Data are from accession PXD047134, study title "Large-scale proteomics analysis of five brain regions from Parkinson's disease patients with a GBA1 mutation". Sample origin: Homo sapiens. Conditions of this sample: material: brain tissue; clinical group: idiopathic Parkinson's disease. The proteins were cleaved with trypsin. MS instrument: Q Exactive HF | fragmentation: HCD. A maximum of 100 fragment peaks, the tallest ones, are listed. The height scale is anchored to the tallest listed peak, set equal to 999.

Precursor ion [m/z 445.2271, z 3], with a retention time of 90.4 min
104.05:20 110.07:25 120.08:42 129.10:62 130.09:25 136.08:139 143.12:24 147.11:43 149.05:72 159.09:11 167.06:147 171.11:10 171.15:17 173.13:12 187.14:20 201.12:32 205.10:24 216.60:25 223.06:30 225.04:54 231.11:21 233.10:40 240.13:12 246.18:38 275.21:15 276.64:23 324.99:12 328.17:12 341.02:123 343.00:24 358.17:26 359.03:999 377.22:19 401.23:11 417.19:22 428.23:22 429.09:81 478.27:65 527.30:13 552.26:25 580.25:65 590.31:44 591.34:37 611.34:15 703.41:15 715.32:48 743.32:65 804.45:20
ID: MREYYITMVK
Match confidence: 0.99
Modifications: none
Chemical formula: C60H96N14O16S2
Calculated monoisotopic mass: 1332.6570 Da
Mass error: +1.8 ppm
Share of listed intensity explained: 23%
Neutral mass: 1332.659 Da
Matched peaks: 136.08 Imm-Y, 580.25 b4, 743.32 b5, 478.27 y4, 129.10 y1-H2O, 715.32 a5, 147.11 y1, 246.18 y2, 552.26 a4, 130.09 y1-NH3, 417.19 b3, 104.05 Imm-M, 377.22 y3